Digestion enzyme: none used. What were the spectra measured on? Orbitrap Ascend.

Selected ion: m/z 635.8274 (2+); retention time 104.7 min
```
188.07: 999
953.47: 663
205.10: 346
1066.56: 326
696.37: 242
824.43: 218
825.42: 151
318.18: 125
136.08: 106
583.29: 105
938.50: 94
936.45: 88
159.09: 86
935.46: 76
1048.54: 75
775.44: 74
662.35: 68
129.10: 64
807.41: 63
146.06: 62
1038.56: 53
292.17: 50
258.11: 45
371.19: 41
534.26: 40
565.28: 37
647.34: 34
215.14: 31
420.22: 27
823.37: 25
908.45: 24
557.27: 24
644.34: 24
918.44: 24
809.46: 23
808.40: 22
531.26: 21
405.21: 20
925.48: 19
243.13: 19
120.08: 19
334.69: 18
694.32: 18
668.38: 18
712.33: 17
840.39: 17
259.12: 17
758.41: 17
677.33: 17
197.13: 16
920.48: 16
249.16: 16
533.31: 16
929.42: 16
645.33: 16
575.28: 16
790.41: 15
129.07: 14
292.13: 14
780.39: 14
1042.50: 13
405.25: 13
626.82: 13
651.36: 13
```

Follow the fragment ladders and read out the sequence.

The precursor ion (m/z 635.8274, charge 2+) has a neutral mass of 1269.640 Da.

y ladder from the C-terminus, baseline water + proton = 19.018:
y1 205.10: +186.08 = W
y2 318.18: +113.08 = L/I
y4 575.28: +257.10 = perhaps A + W, or E + Q (order unknown)
Final y -> MH+: 695.37 = a stretch that the mass alone does not identify

b ions in order from the N-terminus, measured from a proton (1.007):
b? 129.07: +128.06 = perhaps Q, or A + G (order unknown)
b? 292.13: +163.06 = Y
b? 420.22: +128.09 = K
b? 583.29: +163.07 = Y
b? 696.37: +113.08 = L/I
b? 824.43: +128.06 = Q
b? 953.47: +129.04 = E
b? 1066.56: +113.09 = L/I
Remaining mass between the last b ion and MH+ - H2O: 186.08 = W

These steps get as far as [gap 128.06]YKYLQELW, leaving the gaps open. L is written for L/I.

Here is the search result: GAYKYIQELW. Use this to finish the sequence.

Gap 128.06 -> GA (128.059)
Whole peptide: calculated 1269.639 Da, measured 1269.640.

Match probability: 99%
Assignments:
- 129.07: b2+
- 136.08: immonium Y
- 159.09: immonium W
- 205.10: y1+
- 215.14: internal EL-CO
- 243.13: internal EL
- 258.11: internal QE
- 292.13: b3+
- 292.17: internal YK
- 318.18: y2+
- 371.19: internal IQE
- 405.21: internal YIQ
- 405.25: internal KYI
- 420.22: b4+
- 533.31: internal KYIQ
- 534.26: internal YIQE
- 557.27: y4-H2O+
- 565.28: b5-H2O+
- 575.28: y4+
- 583.29: b5+
- 626.82: precursor-H2O++
- 668.38: a6+
- 696.37: b6+
- 807.41: b7-NH3+
- 824.43: b7+
- 925.48: a8+
- 935.46: b8-H2O+
- 936.45: b8-NH3+
- 953.47: b8+
- 1038.56: a9+
- 1048.54: b9-H2O+
- 1066.56: b9+